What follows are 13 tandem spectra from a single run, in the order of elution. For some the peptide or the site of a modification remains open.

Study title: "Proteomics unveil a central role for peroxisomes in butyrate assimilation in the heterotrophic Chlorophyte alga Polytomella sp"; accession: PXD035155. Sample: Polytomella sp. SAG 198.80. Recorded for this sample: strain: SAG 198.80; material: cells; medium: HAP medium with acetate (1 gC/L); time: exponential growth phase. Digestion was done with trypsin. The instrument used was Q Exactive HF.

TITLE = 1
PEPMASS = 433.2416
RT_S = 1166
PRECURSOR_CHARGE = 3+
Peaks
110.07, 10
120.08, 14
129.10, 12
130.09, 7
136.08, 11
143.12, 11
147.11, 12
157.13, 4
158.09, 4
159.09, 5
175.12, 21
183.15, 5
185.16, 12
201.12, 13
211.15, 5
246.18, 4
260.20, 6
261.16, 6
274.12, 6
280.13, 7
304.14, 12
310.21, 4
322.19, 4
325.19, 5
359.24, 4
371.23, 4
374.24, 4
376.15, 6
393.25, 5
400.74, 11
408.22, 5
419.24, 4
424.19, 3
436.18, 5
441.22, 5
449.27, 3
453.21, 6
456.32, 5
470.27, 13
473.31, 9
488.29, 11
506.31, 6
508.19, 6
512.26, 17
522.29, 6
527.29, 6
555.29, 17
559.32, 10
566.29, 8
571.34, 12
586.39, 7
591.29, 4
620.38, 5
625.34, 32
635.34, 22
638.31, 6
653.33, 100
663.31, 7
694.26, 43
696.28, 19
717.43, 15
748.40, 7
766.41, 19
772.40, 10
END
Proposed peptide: unknown

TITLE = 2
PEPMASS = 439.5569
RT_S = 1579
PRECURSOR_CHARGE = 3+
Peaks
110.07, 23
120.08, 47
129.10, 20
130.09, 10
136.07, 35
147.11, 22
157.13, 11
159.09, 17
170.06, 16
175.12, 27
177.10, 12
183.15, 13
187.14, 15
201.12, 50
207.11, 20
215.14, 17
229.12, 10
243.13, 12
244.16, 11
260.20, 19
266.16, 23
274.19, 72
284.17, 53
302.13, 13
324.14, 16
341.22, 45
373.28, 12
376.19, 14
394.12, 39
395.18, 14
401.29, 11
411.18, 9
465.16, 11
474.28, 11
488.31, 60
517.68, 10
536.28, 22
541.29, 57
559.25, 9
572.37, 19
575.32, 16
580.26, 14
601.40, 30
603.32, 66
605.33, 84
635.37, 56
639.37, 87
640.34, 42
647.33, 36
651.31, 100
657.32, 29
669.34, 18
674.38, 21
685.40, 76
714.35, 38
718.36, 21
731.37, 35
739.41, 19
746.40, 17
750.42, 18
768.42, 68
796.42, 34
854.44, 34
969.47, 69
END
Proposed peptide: LAYDDVVAWHK
Chance of being right: 0.98
Peak labels:
969.47	y8+
541.29	y4+
284.17	y2+
640.34	y5+
394.12	int(YDD)
136.07	immonium Y
854.44	y7+
110.07	immonium H
266.16	y2-H2O+
147.11	y1+
129.10	y1-H2O+
739.41	y6+
159.09	immonium W
395.18	int(AWH)
157.13	a2+
130.09	y1-NH3+

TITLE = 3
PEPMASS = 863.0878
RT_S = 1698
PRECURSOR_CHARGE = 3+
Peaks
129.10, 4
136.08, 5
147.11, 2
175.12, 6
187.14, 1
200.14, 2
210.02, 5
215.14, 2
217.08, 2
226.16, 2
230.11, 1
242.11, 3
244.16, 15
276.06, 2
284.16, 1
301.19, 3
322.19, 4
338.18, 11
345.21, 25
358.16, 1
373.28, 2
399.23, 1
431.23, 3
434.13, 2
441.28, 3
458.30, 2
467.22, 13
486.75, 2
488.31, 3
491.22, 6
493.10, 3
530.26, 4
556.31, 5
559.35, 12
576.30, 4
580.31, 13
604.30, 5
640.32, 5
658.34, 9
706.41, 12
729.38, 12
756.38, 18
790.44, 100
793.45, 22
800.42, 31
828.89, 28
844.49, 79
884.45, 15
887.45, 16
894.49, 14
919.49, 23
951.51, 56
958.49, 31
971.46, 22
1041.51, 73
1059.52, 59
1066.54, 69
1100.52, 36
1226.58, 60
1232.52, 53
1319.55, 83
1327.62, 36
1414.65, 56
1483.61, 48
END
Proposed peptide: unassigned

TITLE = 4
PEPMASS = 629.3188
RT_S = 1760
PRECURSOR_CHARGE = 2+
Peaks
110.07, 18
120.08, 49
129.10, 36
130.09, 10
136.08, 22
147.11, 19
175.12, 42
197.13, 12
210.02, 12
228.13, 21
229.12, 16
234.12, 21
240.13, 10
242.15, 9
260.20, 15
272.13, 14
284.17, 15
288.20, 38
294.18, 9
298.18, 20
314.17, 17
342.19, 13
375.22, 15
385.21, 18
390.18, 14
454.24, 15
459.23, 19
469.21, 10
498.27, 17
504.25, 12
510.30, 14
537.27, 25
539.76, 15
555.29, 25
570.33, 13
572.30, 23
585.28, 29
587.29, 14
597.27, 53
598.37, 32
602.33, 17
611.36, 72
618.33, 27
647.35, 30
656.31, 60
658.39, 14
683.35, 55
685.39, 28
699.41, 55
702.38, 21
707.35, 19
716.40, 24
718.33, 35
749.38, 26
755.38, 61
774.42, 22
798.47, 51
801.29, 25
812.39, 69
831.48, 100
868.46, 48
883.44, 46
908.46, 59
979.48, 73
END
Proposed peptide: NFQLVAWDHK
Chance of being right: 0.95
Peak labels:
979.48	y8-NH3+
755.38	y6+
656.31	y5+
120.08	immonium F
868.46	y7+
129.10	y1-H2O+
585.28	y4+
572.30	y9++
234.12	a2+
147.11	y1+
110.07	immonium H
602.33	b5+
284.17	y2+
390.18	b3+
130.09	y1-NH3+
Further peaks fit a co-eluting peptide: RPEATQEAFDEDGFFK (3+), giving y2+ 294.18, b4+ 454.24, y4+ 498.27, b6+ 683.35, b7+ 812.39

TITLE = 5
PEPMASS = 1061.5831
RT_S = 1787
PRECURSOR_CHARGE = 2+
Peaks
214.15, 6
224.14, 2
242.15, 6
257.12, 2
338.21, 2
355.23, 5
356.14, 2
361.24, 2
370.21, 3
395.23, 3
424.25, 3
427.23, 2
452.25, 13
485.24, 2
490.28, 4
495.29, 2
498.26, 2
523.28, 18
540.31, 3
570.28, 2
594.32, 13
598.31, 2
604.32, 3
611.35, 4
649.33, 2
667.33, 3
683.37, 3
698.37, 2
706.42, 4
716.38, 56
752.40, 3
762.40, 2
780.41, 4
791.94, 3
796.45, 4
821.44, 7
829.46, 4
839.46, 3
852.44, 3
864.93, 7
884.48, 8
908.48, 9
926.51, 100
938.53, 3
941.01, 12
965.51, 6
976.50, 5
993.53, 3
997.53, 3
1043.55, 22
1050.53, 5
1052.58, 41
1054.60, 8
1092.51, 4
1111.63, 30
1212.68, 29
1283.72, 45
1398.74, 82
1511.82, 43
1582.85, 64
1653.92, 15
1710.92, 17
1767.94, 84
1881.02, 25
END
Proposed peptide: no confident match

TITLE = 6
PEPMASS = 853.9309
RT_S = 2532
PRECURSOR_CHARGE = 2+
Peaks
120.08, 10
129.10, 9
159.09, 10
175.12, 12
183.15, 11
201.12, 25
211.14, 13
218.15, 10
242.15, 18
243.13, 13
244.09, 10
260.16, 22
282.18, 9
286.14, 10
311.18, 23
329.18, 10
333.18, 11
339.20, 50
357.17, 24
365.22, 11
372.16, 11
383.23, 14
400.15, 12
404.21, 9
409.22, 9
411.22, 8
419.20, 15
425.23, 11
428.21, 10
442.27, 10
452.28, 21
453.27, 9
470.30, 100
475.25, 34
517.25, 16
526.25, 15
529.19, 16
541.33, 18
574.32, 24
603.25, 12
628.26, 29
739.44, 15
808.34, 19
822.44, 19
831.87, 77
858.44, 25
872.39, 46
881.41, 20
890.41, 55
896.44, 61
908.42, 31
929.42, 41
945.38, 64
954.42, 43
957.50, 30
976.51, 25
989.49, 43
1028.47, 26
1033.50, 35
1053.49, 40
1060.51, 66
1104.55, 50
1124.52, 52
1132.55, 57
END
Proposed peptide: LDGALLAVGC[Carbamidomethyl]M[Oxidation]C[Carbamidomethyl]GLLK
Chance of being right: 0.85
Peak labels:
890.41	y8-CH4SO+
1124.52	y10+
954.42	y8+
989.49	y9-CH4SO+
1053.49	y9+
357.17	b4+
286.14	b3+
329.18	a4+
129.10	y1-H2O+

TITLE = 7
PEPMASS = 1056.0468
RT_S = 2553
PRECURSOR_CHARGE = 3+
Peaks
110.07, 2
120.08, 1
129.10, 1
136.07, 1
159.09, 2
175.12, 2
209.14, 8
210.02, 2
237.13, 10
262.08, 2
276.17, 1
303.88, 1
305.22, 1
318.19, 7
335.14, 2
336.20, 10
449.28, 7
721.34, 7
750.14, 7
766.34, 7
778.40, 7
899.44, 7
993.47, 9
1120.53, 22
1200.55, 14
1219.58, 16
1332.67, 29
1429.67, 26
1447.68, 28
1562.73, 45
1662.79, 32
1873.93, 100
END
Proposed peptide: unknown

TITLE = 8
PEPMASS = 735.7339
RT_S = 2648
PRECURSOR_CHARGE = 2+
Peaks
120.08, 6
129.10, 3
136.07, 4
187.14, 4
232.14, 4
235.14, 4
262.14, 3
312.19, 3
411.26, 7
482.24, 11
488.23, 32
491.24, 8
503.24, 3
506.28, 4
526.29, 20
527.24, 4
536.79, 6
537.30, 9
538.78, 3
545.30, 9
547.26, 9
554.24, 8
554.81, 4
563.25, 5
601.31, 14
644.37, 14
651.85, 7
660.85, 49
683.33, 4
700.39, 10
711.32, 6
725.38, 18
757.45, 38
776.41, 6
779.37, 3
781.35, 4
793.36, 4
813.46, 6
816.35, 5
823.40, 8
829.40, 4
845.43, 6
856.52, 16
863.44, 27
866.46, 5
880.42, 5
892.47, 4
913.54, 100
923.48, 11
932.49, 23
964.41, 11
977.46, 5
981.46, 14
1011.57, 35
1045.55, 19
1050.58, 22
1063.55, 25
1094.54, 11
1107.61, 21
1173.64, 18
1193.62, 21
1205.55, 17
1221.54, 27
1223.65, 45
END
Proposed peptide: unassigned

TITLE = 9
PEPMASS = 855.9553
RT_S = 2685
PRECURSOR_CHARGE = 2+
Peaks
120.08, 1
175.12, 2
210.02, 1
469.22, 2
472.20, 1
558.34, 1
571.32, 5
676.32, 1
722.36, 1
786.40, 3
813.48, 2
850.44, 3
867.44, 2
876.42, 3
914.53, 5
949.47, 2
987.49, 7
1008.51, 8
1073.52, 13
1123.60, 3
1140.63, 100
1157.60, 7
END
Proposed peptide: ADVDGLPETALALAAQR
Chance of being right: 0.90
Peak labels:
1140.63	y11+
914.53	y9+
1123.60	y11-NH3+
813.48	y8+
175.12	y1+
558.34	y5+

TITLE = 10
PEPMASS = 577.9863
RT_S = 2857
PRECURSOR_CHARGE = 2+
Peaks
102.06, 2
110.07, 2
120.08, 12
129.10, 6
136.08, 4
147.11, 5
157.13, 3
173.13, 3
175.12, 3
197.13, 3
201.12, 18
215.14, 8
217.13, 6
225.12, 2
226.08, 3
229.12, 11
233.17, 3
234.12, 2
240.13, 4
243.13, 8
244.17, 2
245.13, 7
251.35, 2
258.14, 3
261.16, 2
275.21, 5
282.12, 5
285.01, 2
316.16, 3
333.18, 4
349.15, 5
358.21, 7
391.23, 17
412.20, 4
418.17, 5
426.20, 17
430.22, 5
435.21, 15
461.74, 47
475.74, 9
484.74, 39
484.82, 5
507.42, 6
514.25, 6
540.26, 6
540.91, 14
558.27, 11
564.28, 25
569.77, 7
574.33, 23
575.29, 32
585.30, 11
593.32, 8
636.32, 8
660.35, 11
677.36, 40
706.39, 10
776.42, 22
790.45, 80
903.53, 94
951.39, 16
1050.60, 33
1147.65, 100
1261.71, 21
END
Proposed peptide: no peptide assigned
Part of the spectrum fits: VELENPFILLC[Carbamidomethyl]EKK (3+), giving y1+ 147.11, b2+ 229.12, y2+ 275.21, y4+ 564.28, y5+ 677.36, y6+ 790.45, y7+ 903.53, y8+ 1050.60, y9+ 1147.65

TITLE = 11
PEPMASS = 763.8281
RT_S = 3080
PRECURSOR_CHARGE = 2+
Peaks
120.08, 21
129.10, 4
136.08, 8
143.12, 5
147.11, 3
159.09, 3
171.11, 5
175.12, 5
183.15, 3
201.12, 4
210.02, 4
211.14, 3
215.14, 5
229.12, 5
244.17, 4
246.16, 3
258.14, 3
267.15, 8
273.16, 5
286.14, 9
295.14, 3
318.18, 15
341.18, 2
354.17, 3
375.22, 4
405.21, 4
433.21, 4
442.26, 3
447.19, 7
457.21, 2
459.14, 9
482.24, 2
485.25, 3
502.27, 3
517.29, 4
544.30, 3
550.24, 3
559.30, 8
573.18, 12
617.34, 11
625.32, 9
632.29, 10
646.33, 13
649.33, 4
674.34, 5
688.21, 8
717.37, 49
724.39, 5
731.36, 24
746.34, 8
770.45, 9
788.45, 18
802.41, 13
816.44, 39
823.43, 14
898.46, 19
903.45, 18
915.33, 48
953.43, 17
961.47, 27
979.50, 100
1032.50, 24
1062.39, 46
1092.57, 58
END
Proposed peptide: unassigned

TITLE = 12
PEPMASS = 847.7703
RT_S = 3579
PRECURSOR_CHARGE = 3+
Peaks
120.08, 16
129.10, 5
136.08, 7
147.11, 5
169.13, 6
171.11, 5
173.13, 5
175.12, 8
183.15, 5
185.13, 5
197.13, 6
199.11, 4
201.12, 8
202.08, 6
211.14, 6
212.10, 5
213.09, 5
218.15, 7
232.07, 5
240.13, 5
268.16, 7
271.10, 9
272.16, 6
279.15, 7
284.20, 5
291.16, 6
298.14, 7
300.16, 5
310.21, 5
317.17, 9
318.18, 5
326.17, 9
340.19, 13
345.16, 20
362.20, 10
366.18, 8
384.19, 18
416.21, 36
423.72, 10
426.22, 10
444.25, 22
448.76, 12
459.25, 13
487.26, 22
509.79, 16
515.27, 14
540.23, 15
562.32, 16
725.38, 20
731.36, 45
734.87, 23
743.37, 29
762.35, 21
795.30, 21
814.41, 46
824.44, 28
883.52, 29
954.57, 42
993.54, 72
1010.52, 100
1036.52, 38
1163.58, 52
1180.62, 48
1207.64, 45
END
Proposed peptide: EGLLAPLEFFPTTDPVANNAPEAK
Chance of being right: 0.90
Peak labels:
1010.52	y10+
814.41	y8+
743.37	y7+
487.26	int(PLEF)
444.25	y4+
120.08	immonium F
515.27	y5+
340.19	int(PLE)
201.12	y2-NH3+
268.16	int(PVA)
298.14	int(APE)
218.15	y2+
272.16	a3+
284.20	int(GLL)
147.11	y1+
129.10	y1-H2O+
300.16	b3+

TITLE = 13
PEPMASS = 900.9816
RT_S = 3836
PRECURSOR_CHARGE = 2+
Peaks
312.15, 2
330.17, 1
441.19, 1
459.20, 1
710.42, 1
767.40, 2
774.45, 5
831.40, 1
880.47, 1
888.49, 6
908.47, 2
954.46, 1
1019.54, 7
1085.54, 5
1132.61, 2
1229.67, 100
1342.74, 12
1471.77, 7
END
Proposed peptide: unassigned